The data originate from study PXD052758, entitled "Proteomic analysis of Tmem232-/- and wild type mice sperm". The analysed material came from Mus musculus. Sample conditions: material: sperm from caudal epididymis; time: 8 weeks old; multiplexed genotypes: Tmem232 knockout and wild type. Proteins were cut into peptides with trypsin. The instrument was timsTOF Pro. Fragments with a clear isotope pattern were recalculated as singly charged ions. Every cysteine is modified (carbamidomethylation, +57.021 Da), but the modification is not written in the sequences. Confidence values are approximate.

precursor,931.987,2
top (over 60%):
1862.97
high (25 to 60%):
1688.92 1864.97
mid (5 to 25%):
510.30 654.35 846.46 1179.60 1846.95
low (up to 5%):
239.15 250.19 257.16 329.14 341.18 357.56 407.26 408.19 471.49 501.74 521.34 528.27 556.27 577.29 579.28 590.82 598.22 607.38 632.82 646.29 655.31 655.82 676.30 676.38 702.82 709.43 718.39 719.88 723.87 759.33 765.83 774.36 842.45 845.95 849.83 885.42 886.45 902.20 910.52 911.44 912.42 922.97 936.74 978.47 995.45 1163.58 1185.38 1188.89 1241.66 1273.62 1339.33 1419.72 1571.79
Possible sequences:
1) SSPGVQKPQDMTSLLFK - 0.90
PTMs: none; Intensity explained: 44%; Cleavages seen: 6 of 16; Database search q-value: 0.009; Protein match: SPATA31 subfamily H member 1 (Spata31h1, A0A1W2P6U8); Location: 2089-2105
Marked peaks: y3 407.26 | y5 607.38 | y10 1179.60 | y11^2+ 654.35 | y12^2+ 718.39 | y15 1688.92 | b6 556.27 | a6 528.27 | precursor-H2O^2+ 922.97 | precursor 1862.97